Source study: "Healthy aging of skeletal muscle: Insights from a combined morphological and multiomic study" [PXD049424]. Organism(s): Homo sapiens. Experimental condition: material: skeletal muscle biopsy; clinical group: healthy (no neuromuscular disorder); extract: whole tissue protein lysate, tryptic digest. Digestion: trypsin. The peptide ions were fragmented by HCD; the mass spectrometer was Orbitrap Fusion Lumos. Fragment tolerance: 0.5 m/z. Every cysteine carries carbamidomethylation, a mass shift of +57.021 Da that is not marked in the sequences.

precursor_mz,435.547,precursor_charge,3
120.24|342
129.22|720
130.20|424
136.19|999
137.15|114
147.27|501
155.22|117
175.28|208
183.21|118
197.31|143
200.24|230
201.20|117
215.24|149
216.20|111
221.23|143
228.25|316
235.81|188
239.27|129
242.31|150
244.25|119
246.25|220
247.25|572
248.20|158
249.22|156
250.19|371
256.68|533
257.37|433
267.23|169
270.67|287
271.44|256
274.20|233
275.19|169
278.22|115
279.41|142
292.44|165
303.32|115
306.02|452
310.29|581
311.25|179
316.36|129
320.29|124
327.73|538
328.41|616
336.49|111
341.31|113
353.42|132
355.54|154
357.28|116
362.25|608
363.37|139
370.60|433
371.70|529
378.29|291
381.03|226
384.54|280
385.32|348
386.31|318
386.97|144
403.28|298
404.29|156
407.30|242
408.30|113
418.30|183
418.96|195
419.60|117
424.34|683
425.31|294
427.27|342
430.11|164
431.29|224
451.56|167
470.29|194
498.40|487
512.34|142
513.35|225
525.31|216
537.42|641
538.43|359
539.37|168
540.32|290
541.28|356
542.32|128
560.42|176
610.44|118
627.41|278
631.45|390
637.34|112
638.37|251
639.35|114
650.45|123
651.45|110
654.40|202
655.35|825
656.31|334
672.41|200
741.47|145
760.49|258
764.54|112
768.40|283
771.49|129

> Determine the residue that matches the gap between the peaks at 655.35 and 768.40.
Between the peaks lies a gap of 113.05, matching leucine or isoleucine (L/I), for which the residue mass is 113.08.

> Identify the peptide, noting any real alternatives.
[Gln->pyro-Glu]-QYEHNIINYK
Confidence in the match: 99%
Close rivals: -

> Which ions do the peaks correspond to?
129.22: y1-H2O
136.19: imm(Y)
147.27: y1
247.25: a2
310.29: y2
328.41: b5++
407.30: y3-NH3
424.34: y3
451.56: y7++
498.40: b8++
537.42: y4
541.28: b4
542.32: b4 iso1
650.45: y5
655.35: b5
656.31: b5 iso1
764.54: y6
768.40: b6

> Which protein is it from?
Alpha-actinin-2 (ACTN2, P35609), residues 680 to 689.

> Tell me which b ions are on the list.
b4, b5, b6 and b8.

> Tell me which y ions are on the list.
y1, y2, y3, y4, y5, y6 and y7.

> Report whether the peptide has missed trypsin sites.
No site was missed.